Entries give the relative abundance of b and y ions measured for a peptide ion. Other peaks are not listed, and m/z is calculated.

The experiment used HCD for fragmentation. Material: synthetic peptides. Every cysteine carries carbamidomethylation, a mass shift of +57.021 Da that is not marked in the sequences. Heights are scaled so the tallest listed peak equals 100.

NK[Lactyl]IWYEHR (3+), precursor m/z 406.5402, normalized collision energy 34
156.593	5	y2++
175.119	100	y1+
302.646	3	y4++
312.178	79	y2+
315.166	37	b2+
395.685	5	y5++
428.250	13	b3+
441.220	39	y3+
452.227	1	y6++
604.284	76	y4+
614.330	1	b4+
790.363	43	y5+
903.447	5	y6+

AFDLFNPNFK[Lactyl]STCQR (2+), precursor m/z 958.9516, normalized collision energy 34
175.119	19	y1+
219.113	25	b2+
303.178	5	y2+
334.140	100	b3+
447.224	15	b4+
594.292	3	b5+
708.335	2	b6+

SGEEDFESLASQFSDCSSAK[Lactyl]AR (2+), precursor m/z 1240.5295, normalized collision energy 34
145.061	29	b2+
175.119	100	y1+
246.156	76	y2+
274.103	61	b3+
403.146	41	b4+
446.272	60	y3+
517.309	47	y4+
518.173	78	b5+
604.341	39	y5+
665.241	44	b6+
691.373	63	y6+
794.284	47	b7+
881.316	17	b8+

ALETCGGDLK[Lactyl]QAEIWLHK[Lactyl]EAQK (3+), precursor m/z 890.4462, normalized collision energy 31
147.113	38	y1+
185.128	100	b2+
275.171	28	y2+
314.171	37	b3+
338.187	11	y5++
346.208	20	y3+
406.717	4	y6++
415.219	23	b4+
463.259	11	y7++
475.251	32	y4+
612.840	4	y9++
632.271	8	b6+
675.367	26	y5+
677.362	4	y10++
712.880	8	y11++
779.875	4	b14++
812.426	39	y6+
872.914	3	b15++
876.968	10	y13++
917.403	6	b9+
925.510	20	y7+
933.510	20	y14++
991.023	2	y15++
1019.534	9	y16++
1048.045	41	y17++
1098.044	5	b18++
1111.589	39	y8+
1117.519	1	b10+
1128.060	3	y18++
1224.674	11	y9+
1262.113	4	b21++
1353.716	6	y10+
1424.753	16	y11+
1552.812	14	y12+
1752.928	5	y13+

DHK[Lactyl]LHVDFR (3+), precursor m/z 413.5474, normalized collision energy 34
175.119	51	y1+
219.111	1	y3++
253.093	25	b2+
322.187	100	y2+
337.174	16	y5++
352.180	2	b5++
393.716	2	y6++
401.714	4	b6++
437.214	24	y3+
453.209	21	b3+
459.227	4	b7++
493.775	5	y7++
536.283	22	y4+
562.304	3	y8++
566.293	6	b4+
673.342	11	y5+
786.426	4	y6+

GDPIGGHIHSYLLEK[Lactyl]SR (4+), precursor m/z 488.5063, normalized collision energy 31
173.056	41	b2+
175.119	35	y1+
231.637	9	y3++
262.151	41	y2+
270.108	4	b3+
296.158	9	y4++
352.701	7	y5++
462.267	55	y3+
486.238	3	b10++
561.306	28	y14+++
567.770	8	b11++
591.310	100	y4+
593.656	12	y15+++
602.820	6	y9++
624.312	8	b12++
634.294	3	b7+
680.854	7	b13++
704.394	31	y5+
727.891	3	y11++
747.378	3	b8+
756.402	1	y12++
784.913	44	y13++
817.478	12	y6+
841.455	23	y14++
845.433	1	b15++
971.469	1	b10+
980.541	12	y7+
1067.573	15	y8+
1204.632	3	y9+
1247.617	1	b12+
1317.716	2	y10+

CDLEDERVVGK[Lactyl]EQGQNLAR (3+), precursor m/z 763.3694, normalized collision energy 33
175.119	31	y1+
246.156	13	y2+
359.240	9	y3+
473.283	16	y4+
601.342	12	y5+
658.363	55	y6+
763.924	9	y13++
786.422	53	y7+
828.445	78	y14++
885.958	72	y15++
915.464	47	y8+
950.480	100	y16++
1007.022	84	y17++
1064.535	40	y18++
1115.580	6	y9+
1172.602	47	y10+
1173.521	17	b10+
1271.670	7	y11+
1370.739	6	y12+

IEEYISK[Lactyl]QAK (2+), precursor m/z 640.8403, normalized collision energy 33
147.113	11	y1+
218.150	14	y2+
243.134	78	b2+
317.182	1	y5++
346.208	20	y3+
372.177	31	b3+
373.724	2	y6++
455.256	1	y7++
468.240	1	b7++
535.240	6	b4+
546.325	23	y4+
633.357	100	y5+
746.441	58	y6+
909.504	52	y7+
935.472	2	b7+
1038.547	76	y8+
1167.589	31	y9+

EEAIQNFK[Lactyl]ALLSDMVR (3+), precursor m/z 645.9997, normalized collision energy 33
175.119	26	y1+
203.118	2	y3++
259.092	15	b2+
274.187	3	y2+
330.130	20	b3+
405.228	34	y3+
443.214	7	b4+
520.255	22	y4+
571.272	6	b5+
607.287	100	y5+
720.371	78	y6+
832.384	12	b7+
833.455	53	y7+
904.492	97	y8+
1032.500	2	b8+
1103.537	7	b9+
1104.608	18	y9+
1251.677	5	y10+
1365.719	3	y11+

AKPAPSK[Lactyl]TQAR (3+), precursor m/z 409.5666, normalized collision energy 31
175.119	32	y1+
187.611	2	y3++
200.139	35	b2+
233.145	1	b5++
238.135	11	y4++
246.156	18	y2+
297.192	6	b3+
368.229	12	b4+
374.215	33	y3+
376.719	1	b7++
381.709	1	y6++
430.235	59	y7++
465.282	1	b5+
465.754	5	y8++
475.262	100	y4+
491.272	2	b9++
514.280	19	y9++
552.314	10	b6+
578.328	4	y10++
675.378	10	y5+
752.430	4	b7+
762.410	13	y6+
859.463	30	y7+
930.500	5	y8+
1027.553	1	y9+